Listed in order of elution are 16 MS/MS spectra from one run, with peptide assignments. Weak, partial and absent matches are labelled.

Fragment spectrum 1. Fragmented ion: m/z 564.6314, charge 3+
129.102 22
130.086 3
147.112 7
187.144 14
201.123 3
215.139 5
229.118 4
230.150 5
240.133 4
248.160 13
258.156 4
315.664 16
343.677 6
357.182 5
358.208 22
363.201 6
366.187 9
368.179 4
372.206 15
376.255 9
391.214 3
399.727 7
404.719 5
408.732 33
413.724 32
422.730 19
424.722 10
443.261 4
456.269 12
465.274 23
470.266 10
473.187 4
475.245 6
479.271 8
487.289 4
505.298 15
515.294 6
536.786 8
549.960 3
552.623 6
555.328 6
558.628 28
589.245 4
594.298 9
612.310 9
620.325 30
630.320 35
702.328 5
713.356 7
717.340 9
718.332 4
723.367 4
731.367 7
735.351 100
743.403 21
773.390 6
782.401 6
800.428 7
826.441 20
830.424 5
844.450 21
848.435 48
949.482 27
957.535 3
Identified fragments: nothing assigned
Likeliest peptide: no peptide assigned

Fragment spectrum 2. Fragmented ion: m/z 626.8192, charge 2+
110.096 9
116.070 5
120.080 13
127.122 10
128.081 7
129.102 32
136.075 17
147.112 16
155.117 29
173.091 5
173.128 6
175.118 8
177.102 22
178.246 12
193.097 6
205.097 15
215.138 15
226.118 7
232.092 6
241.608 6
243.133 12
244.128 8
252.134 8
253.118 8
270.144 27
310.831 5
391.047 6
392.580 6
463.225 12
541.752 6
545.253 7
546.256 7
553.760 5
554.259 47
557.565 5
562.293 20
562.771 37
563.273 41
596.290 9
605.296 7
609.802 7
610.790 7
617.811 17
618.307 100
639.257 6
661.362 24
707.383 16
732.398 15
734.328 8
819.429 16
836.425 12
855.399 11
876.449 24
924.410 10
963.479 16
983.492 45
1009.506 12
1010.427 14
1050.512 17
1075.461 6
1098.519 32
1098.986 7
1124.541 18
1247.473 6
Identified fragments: 147.112 y1 +K, 707.383 y5, 836.425 y6 +E, 983.492 y7 +F, 1098.519 y8 +D, 155.117 b1 +[+26.0157]-K, 270.144 b2 +D, 546.256 b4 +FE, 553.760 b8 2+, 129.102 y1-H2O, 252.134 b2-H2O, 253.118 b2-NH3, 545.253 b8-NH3 2+, 127.122 a1, 617.811 precursor-H2O 2+, 618.307 precursor-NH3 2+, 120.080 imm(F)
Likeliest peptide: [+26.0157]-KDFEEQFRK
Match probability: 0.50

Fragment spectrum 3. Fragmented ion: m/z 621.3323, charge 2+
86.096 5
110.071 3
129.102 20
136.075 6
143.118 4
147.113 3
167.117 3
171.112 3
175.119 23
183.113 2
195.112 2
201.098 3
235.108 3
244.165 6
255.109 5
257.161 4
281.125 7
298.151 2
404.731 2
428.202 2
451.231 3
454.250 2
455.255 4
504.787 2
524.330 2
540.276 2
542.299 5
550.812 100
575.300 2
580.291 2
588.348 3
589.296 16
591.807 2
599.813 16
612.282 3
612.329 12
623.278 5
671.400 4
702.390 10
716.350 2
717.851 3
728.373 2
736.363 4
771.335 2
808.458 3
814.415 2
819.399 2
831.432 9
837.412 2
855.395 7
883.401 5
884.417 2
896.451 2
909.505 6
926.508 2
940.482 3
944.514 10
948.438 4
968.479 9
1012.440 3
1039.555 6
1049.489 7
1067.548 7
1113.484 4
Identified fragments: 175.119 y1 +R, 588.348 y6, 702.390 y7 +N, 831.432 y8 +E, 944.514 y9 +I, 550.812 y10 2+ +R, 298.151 b2 +[+26.0157]-DR, 540.276 b4 +IE, 855.395 b8, 428.202 b8 2+, 968.479 b9 +L, 1067.548 b10 +V, 257.161 y2-NH3, 926.508 y9-H2O, 542.299 y10-NH3 2+, 281.125 b2-NH3, 940.482 a9, 1039.555 a10, 612.329 precursor-H2O 2+, 143.118 internal GL-CO, 171.112 internal GL, 86.096 imm(L/I)
Likeliest peptide: [+26.0157]-DRIENSGGLVR
Match probability: 0.75

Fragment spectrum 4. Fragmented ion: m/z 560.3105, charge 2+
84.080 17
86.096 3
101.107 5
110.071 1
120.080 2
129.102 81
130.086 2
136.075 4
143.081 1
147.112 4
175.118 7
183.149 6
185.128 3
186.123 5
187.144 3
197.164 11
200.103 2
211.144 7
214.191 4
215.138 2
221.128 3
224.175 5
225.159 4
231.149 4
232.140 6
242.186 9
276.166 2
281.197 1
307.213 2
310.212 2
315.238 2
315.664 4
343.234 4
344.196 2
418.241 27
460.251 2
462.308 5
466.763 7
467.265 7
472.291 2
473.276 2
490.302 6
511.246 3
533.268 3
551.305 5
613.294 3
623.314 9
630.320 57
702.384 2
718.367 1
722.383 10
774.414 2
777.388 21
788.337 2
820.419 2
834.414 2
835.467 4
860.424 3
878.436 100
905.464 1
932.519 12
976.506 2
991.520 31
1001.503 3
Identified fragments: 175.118 y1 +R, 418.241 y4 +GSV, 533.268 y5 +D, 630.320 y6 +P, 315.664 y6 2+, 777.388 y7 +F, 878.436 y8 +T, 991.520 y9 +I, 242.186 b2 +KI, 343.234 b3 +T, 490.302 b4 +F, 702.384 b6 +PD, 344.196 y3-NH3, 613.294 y6-NH3, 860.424 y8-H2O, 224.175 b2-H2O, 225.159 b2-NH3, 472.291 b4-H2O, 473.276 b4-NH3, 101.107 a1, 214.191 a2, 315.238 a3, 462.308 a4, 551.305 precursor-H2O 2+, 187.144 internal IT-CO, 215.138 internal IT, 84.080 imm(K-NH3), 86.096 imm(L/I), 120.080 imm(F)
Likeliest peptide: KITFPDGSVR
Match probability: 0.99

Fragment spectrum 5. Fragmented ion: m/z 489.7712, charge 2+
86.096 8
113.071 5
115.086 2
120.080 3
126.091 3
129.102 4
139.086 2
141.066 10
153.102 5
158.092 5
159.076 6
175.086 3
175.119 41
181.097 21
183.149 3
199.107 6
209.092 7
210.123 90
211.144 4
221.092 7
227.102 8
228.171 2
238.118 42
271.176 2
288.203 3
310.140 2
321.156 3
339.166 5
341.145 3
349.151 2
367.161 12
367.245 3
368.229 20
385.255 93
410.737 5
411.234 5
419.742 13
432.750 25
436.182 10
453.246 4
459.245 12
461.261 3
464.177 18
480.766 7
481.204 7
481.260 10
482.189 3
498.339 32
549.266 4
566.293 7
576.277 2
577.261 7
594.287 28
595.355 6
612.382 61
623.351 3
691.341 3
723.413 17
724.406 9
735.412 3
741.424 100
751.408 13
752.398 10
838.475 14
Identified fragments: 175.119 y1 +R, 288.203 y2 +I, 385.255 y3 +P, 498.339 y4 +L, 612.382 y5 +N, 741.424 y6 +E, 838.475 y7 +P, 419.742 y7 2+, 461.261 y8 2+ +T[-18.0106], 141.066 b2 +GT[-18.0106], 238.118 b3 +P, 367.161 b4 +E, 481.204 b5 +N, 594.287 b6 +L, 691.341 b7 +P, 158.092 y1-NH3, 271.176 y2-NH3, 367.245 y3-H2O, 368.229 y3-NH3, 595.355 y5-NH3, 723.413 y6-H2O, 410.737 y7-H2O 2+, 411.234 y7-NH3 2+, 349.151 b4-H2O, 464.177 b5-NH3, 576.277 b6-H2O, 577.261 b6-NH3, 113.071 a2, 210.123 a3, 339.166 a4, 566.293 a6, 480.766 precursor-H2O 2+, 481.260 precursor-NH3 2+, 153.102 internal T[-18.0106]P-CO, 181.097 internal T[-18.0106]P, 183.149 internal LP-CO, 199.107 internal PE-CO, 209.092 internal PE-H2O, 211.144 internal LP, 227.102 internal PE, 310.140 internal T[-18.0106]PE, 341.145 internal PEN, 86.096 imm(L/I)
Likeliest peptide: GT[-18.0106]PENLPIR
Match probability: 0.90

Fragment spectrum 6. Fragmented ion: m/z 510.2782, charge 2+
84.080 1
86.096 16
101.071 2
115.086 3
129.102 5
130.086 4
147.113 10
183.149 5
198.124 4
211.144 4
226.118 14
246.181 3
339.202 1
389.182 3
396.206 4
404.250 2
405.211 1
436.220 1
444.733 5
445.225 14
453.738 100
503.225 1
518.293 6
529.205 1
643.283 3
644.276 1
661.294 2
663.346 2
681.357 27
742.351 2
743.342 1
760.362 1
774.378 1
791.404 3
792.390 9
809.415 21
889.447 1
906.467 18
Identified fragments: 147.113 y1 +K, 246.181 y2 +V, 404.250 y4 +GT, 518.293 y5 +N, 681.357 y6 +Y, 809.415 y7 +Q, 405.211 y7 2+, 906.467 y8 +P, 453.738 y8 2+, 211.144 b2 +IP, 339.202 b3 +Q, 774.378 b7, 129.102 y1-H2O, 130.086 y1-NH3, 663.346 y6-H2O, 791.404 y7-H2O, 792.390 y7-NH3, 396.206 y7-H2O 2+, 889.447 y8-NH3, 444.733 y8-H2O 2+, 445.225 y8-NH3 2+, 183.149 a2, 198.124 internal PQ-CO, 226.118 internal PQ, 389.182 internal PQY, 503.225 internal PQYN, 661.294 internal PQYNGT, 84.080 imm(K-NH3), 86.096 imm(L/I), 101.071 imm(Q)
Likeliest peptide: IPQYNGTVK
Match probability: 0.99

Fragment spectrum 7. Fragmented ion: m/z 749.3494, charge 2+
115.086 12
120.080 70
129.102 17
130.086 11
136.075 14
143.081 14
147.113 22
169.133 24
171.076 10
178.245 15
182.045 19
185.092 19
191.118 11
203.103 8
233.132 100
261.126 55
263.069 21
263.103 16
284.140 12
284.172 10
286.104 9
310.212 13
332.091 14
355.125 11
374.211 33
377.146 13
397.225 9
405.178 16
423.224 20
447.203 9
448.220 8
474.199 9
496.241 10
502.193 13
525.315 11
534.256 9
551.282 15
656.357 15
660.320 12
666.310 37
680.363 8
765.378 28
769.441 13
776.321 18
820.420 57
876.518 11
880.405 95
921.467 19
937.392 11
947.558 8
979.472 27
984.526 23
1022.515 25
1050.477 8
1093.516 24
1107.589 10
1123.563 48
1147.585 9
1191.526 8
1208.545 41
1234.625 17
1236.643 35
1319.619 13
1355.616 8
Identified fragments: 147.113 y1 +K, 423.224 y3 +FE, 551.282 y4 +Q, 666.310 y5 +N[+0.9840], 765.378 y6 +V, 880.405 y7 +D, 979.472 y8 +V, 1093.516 y9 +N, 1208.545 y10 +D, 1355.616 y11 +F, 143.081 b2 +AA, 405.178 b4 +FD, 129.102 y1-H2O, 130.086 y1-NH3, 534.256 y4-NH3, 1191.526 y10-NH3, 502.193 b5-NH3, 115.086 a2, 377.146 internal FDN, 120.080 imm(F)
Likeliest peptide: AAFDNVDVN[+0.9840]QFEK
Match probability: 0.90

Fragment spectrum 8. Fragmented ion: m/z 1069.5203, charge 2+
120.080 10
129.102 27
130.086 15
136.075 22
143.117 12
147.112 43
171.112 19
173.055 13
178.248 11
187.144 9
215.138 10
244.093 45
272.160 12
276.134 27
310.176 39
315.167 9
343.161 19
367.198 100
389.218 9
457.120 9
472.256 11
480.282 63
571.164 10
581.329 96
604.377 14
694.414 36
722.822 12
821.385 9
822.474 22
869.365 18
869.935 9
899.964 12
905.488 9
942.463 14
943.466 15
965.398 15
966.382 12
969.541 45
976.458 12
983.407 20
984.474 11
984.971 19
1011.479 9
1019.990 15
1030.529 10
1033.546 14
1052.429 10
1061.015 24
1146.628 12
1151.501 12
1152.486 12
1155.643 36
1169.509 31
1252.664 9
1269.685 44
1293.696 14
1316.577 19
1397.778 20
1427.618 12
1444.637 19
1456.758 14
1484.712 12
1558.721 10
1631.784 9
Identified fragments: 147.112 y1 +K, 310.176 y2 +Y, 367.198 y3 +G, 480.282 y4 +L, 581.329 y5 +T, 694.414 y6 +I, 822.474 y7 +Q, 969.541 y8 +F, 1155.643 y10 +SV, 1269.685 y11 +N, 1397.778 y12 +K, 869.935 y15 2+ +D[-18.0106]DE, 984.474 y17 2+ +ND, 1019.990 y18 2+ +A, 171.112 b2 +VA, 869.365 b8, 983.407 b9 +N, 1169.509 b11 +SV, 1316.577 b12 +F, 1444.637 b13 +Q, 722.822 b13 2+, 129.102 y1-H2O, 130.086 y1-NH3, 1252.664 y11-NH3, 1011.479 y18-NH3 2+, 965.398 b9-H2O, 966.382 b9-NH3, 1052.429 b10-H2O, 1151.501 b11-H2O, 1152.486 b11-NH3, 1427.618 b13-NH3, 143.117 a2, 1061.015 precursor-NH3 2+, 187.144 internal IT-CO, 215.138 internal IT, 272.160 internal TLG, 276.134 internal FQ, 389.218 internal FQI, 457.120 internal DD[-18.0106]DE, 120.080 imm(F), 136.075 imm(Y), 984.971 y17 2+ M+1
Likeliest peptide: VANDD[-18.0106]DEKNSVFQITLGYK
Match probability: 0.35
Runners-up: VANDDD[-18.0106]EKNSVFQITLGYK (0.35); VANDDDE[-18.0106]KNSVFQITLGYK (0.15)
The fragments leave the site open.

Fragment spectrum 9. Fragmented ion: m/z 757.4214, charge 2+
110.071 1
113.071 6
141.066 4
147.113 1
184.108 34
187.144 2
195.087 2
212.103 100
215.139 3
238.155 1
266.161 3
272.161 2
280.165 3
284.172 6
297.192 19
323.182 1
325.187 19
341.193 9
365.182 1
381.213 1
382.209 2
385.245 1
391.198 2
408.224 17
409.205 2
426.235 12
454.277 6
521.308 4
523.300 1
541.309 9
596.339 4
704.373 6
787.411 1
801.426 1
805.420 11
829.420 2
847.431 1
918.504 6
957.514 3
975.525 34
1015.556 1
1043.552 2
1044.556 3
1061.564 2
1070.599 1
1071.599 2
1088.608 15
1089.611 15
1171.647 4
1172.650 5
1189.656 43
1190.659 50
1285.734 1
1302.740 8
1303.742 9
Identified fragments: 147.113 y1 +K, 284.172 y2 +H, 341.193 y3 +G, 454.277 y4 +L, 541.309 y5 +S, 704.373 y6 +Y, 805.420 y7 +T, 918.504 y8 +L, 975.525 y9 +G, 1088.608 y10 +L, 1189.656 y11 +T, 1302.740 y12 +I, 141.066 b1 +[+26.0157]-N, 212.103 b2 +A, 325.187 b3 +I, 426.235 b4 +T, 596.339 b6 +LG, 266.161 y2-H2O, 323.182 y3-H2O, 523.300 y5-H2O, 787.411 y7-H2O, 957.514 y9-H2O, 1070.599 y10-H2O, 1171.647 y11-H2O, 408.224 b4-H2O, 409.205 b4-NH3, 521.308 b5-H2O, 113.071 a1, 184.108 a2, 297.192 a3, 187.144 internal IT-CO, 195.087 internal GH, 215.139 internal IT, 272.161 internal TLG, 385.245 internal ITLG, 110.071 imm(H), 1071.599 y10-H2O M+1, 1089.611 y10 M+1, 1172.650 y11-H2O M+1, 1190.659 y11 M+1, 1303.742 y12 M+1
Likeliest peptide: [+26.0157]-NAITLGLTYSLGHK
Match probability: 0.90

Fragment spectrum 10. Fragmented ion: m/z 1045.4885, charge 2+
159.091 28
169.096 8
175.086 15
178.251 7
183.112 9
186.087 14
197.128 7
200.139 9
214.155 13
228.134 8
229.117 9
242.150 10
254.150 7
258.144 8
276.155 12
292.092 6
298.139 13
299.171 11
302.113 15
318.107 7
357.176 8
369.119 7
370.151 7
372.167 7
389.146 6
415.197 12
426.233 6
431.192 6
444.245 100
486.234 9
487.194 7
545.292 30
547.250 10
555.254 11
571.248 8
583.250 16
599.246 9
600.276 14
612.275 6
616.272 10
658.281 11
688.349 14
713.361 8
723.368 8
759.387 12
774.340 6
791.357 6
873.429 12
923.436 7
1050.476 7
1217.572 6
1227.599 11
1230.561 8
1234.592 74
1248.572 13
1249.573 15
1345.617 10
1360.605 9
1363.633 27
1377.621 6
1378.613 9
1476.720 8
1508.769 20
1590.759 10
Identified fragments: 276.155 y2 +EK, 444.245 y4 +PA, 545.292 y5 +T, 1248.572 y11, 1377.621 y12 +E, 229.117 b2 +ID, 415.197 b3 +W, 486.234 b4 +A, 600.276 b5 +N, 713.361 b6 +I, 258.144 y2-H2O, 426.233 y4-H2O, 1230.561 y11-H2O, 616.272 y11-NH3 2+, 583.250 b5-NH3, 298.139 internal PAE, 299.171 internal ANI, 357.176 internal NIE, 372.167 internal WAN, 487.194 internal DWAN, 159.091 imm(W), 1249.573 y11 M+1, 1378.613 y12 M+1
Likeliest peptide: IDWANIEPT[+27.9949]YNAETPAEK
Match probability: 0.45

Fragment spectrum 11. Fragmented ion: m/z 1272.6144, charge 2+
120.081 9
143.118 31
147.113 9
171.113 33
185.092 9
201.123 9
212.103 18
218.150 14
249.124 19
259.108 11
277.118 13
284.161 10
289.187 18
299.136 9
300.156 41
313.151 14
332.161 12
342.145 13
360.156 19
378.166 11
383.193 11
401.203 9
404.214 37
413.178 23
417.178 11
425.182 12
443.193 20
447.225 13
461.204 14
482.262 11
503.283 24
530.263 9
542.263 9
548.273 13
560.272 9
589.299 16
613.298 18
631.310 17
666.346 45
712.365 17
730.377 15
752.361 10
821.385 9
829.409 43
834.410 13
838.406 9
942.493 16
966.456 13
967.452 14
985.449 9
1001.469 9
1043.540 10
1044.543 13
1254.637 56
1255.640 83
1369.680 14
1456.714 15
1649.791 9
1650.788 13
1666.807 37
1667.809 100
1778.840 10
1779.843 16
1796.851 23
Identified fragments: 147.113 y1 +K, 218.150 y2 +A, 289.187 y3 +A, 404.214 y4 +D, 503.283 y5 +V, 666.346 y6 +Y, 829.409 y7 +Y, 942.493 y8 +L, 1043.540 y9 +T, 1254.637 y11 +PN, 1796.851 y16, 171.113 b2 +GI, 300.156 b3 +E, 447.225 b4 +F, 548.273 b5 +T, 201.123 y2-NH3, 1649.791 y15-H2O, 1778.840 y16-H2O, 530.263 b5-H2O, 631.310 b6-H2O, 730.377 b7-H2O, 143.118 a2, 212.103 internal PN, 249.124 internal FT, 259.108 internal EF-H2O, 277.118 internal EF, 299.136 internal PNS, 313.151 internal PNT, 360.156 internal EFT-H2O, 378.166 internal EFT, 589.299 internal PNTLY, 752.361 internal PNTLYY, 120.081 imm(F), 1044.543 y9 M+1, 1255.640 y11 M+1, 1650.788 y15-H2O M+1, 1779.843 y16-H2O M+1
Likeliest peptide: GIEFTTVEPNSN[+0.9840]PNTLYYVDAAK
Match probability: 0.75
Runners-up: GIEFTTVEPNSNPN[+0.9840]TLYYVDAAK (0.20)
The fragments leave the site open.

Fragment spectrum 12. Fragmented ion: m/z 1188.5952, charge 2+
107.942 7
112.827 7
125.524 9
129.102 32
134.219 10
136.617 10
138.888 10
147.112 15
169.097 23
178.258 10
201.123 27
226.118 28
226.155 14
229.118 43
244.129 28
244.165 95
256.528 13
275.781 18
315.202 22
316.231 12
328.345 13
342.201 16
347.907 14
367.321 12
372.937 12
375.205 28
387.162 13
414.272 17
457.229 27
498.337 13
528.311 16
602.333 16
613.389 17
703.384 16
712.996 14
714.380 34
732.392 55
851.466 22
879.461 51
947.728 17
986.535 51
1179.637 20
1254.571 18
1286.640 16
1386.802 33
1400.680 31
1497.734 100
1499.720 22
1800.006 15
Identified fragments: 147.112 y1 +K, 244.165 y2 +P, 375.205 y3 +M, 602.333 y6 +GAV, 703.384 y7 +T, 986.535 y10 +PSV, 1286.640 y13 +NN[+0.9840]A, 1400.680 y14 +N, 1497.734 y15 +P, 229.118 b2 +DL, 342.201 b3 +I, 457.229 b4 +D, 732.392 b6 +KF, 879.461 b7 +F, 129.102 y1-H2O, 226.155 y2-H2O, 714.380 b6-H2O, 201.123 a2, 851.466 a7, 169.097 internal AP, 244.129 internal DK
Likeliest peptide: DLIDKFFPNNN[+0.9840]APSVTGAVMPK
Match probability: 0.50
Runners-up: DLIDKFFPNN[+0.9840]NAPSVTGAVMPK (0.35); DLIDKFFPN[+0.9840]NNAPSVTGAVMPK (0.10)
The fragments leave the site open.

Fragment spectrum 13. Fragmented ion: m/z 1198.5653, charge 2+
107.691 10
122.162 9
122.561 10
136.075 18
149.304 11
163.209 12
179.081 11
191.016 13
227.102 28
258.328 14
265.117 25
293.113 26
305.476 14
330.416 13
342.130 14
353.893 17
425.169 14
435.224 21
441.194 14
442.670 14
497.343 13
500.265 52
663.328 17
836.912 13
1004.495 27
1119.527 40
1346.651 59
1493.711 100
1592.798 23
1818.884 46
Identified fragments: 500.265 y4, 663.328 y5 +Y, 1004.495 y8 +NNL, 1119.527 y9 +D, 1346.651 y12 +GGI, 1493.711 y13 +F, 1592.798 y14 +V, 1818.884 y16 +PE, 293.113 b2 +YE, 265.117 a2, 227.102 internal PE, 342.130 internal DPE, 136.075 imm(Y)
Likeliest peptide: YEGIDPEVFGGIDNNLYPRPM
Match probability: 0.90

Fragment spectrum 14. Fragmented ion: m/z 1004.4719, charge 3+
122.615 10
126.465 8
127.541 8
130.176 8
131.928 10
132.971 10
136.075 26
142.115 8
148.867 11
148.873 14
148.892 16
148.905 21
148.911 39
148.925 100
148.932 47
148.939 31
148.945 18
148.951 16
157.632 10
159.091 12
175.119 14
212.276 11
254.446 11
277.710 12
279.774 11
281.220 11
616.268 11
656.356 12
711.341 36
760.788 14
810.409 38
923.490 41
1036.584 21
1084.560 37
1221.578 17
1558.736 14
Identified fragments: 175.119 y1 +R, 711.341 y7, 810.409 y8 +V, 923.490 y9 +I, 1036.584 y10 +I, 1221.578 b10, 136.075 imm(Y)
Likeliest peptide: ETETRFETNLC[+57.0215]EDADYIIVSFGSASR at M+1
Match probability: 0.60

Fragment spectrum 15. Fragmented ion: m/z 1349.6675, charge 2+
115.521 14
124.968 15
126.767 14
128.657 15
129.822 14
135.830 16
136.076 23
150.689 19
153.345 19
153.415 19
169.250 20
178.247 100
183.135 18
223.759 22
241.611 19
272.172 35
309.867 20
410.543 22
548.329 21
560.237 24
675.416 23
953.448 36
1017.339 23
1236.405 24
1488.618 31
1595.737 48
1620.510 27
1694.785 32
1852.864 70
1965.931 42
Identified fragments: 272.172 y2 +PR, 953.448 y9, 1595.737 y14, 1694.785 y15 +V, 1852.864 y17 +GT, 1965.931 y18 +L, 136.076 imm(Y)
Likeliest peptide: YINTQLLGTVNLS[+27.9949]NWFGGYAGEPR
Match probability: 0.35

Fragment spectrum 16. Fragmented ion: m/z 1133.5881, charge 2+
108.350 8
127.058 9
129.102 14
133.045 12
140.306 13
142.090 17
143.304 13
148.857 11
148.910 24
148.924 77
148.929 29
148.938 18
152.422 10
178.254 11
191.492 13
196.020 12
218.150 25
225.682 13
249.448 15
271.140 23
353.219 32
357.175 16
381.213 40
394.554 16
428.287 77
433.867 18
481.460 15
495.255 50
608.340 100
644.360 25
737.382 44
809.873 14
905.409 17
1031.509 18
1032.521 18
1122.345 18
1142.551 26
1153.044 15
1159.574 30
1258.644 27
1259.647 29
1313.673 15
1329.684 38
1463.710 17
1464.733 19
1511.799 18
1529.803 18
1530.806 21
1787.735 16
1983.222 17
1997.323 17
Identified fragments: 218.150 y2 +AK, 428.287 y4 +PL, 644.360 y6 +SE, 1031.509 y9 +NC[+57.0215]I, 1159.574 y10 +Q, 1258.644 y11 +V, 1329.684 y12 +A, 1529.803 y14 +SL, 381.213 b4, 495.255 b5 +N, 608.340 b6 +L, 737.382 b7 +E, 129.102 y1-H2O, 1142.551 y10-NH3, 1511.799 y14-H2O, 353.219 a4, 271.140 internal GVN, 357.175 internal NLE, 1032.521 y9 M+1, 1259.647 y11 M+1, 1530.806 y14 M+1
Likeliest peptide: [-18.0106]-EIGVNLESLAVQNC[+57.0215]ISEPLAK
Match probability: 0.75

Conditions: Organism: Prevotella intermedia ATCC 25611 = DSM 20706. The enzyme used for digestion was trypsin. Acquisition was done on Orbitrap Fusion Lumos.